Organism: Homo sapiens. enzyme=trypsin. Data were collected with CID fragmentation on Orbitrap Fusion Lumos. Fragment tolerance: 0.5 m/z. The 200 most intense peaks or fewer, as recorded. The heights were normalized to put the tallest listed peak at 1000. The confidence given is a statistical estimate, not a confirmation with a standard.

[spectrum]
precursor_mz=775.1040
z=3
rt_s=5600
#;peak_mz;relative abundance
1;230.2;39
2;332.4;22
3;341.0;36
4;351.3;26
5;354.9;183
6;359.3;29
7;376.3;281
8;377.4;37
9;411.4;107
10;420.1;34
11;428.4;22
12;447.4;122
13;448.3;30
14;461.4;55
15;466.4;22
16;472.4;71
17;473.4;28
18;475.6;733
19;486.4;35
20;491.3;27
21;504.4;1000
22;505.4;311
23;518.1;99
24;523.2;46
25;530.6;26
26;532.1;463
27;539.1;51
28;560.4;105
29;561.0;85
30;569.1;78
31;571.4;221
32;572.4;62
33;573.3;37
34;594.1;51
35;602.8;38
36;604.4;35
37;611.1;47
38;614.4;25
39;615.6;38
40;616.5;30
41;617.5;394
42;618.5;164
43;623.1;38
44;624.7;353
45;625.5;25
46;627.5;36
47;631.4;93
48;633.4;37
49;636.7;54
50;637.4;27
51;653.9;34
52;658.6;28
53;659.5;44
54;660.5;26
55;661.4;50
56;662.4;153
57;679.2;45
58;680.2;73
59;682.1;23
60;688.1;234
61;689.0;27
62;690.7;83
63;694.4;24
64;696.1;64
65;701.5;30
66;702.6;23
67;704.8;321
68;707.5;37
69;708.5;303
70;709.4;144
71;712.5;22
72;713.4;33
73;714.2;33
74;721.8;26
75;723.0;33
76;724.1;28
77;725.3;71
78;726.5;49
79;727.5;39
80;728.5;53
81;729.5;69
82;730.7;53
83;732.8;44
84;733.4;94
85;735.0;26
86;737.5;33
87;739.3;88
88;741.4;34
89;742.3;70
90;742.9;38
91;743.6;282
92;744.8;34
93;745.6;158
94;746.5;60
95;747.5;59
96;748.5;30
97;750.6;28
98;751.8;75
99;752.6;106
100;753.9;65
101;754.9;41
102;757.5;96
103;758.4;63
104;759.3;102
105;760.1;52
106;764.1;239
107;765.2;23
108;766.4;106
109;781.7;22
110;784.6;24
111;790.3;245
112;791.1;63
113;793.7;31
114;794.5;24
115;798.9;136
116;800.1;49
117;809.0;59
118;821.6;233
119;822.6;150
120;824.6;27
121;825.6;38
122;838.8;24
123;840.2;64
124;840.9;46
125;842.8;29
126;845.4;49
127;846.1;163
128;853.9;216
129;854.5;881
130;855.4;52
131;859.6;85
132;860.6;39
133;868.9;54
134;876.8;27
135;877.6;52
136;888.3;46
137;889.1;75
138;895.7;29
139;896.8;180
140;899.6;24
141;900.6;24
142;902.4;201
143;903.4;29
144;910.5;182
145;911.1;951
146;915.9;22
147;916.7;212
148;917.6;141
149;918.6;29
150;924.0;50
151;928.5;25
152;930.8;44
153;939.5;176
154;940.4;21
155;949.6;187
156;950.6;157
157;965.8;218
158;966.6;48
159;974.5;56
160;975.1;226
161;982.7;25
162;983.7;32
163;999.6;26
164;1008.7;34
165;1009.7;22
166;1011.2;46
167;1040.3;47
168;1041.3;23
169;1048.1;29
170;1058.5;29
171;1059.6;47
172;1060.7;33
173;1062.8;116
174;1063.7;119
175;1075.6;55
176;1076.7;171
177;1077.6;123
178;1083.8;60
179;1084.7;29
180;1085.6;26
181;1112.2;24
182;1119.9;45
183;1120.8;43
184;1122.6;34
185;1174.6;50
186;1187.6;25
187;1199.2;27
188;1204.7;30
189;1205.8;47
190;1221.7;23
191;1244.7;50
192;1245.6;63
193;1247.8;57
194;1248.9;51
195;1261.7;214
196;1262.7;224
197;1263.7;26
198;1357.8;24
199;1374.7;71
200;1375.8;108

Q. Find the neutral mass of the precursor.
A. Subtract 1.00728 from the m/z and multiply the result by 3: 2322.290 Da.

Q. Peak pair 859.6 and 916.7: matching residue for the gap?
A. It works out to 57.1, which fits glycine (G) (residue mass 57.0).

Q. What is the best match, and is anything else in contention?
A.
  [+229.1629]-EIVHIQIGQC[+57.0215]GNQIGAK[+229.1629] | 99%

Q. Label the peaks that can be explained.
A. y3 at 504.4, b6(2+) at 475.6, b7(2+) at 532.1, y4 at 617.5, b9(2+) at 624.7, b10(2+) at 704.8, y3 iso1 at 505.4, b4 at 708.5, y1 at 376.3, b12(2+) at 790.3, y11(2+) at 688.1, b5 at 821.6, b3 at 571.4, b16-H2O(2+) at 965.8, b13(2+) at 853.9, y10 at 1261.7, y7 at 916.7, b6 at 949.6, b4(2+) at 354.9, b14(2+) at 910.5, b15(2+) at 939.5, y8 at 1076.7, y4 iso1 at 618.5, y5 at 745.6, b5 iso1 at 822.6, b4 iso1 at 709.4, y7 iso1 at 917.6, y8 iso1 at 1077.6, y2 at 447.4, b7 at 1062.8, b5(2+) at 411.4, b8(2+) at 560.4, y10(2+) at 631.4, y6 at 859.6, b2 at 472.4, b3 iso1 at 572.4, y5 iso1 at 746.5, b9 at 1247.8, b9 iso1 at 1248.9, y6 iso1 at 860.6, y1 iso1 at 377.4, y9 at 1204.7, y2 iso1 at 448.3, b1 at 359.3, b2 iso1 at 473.4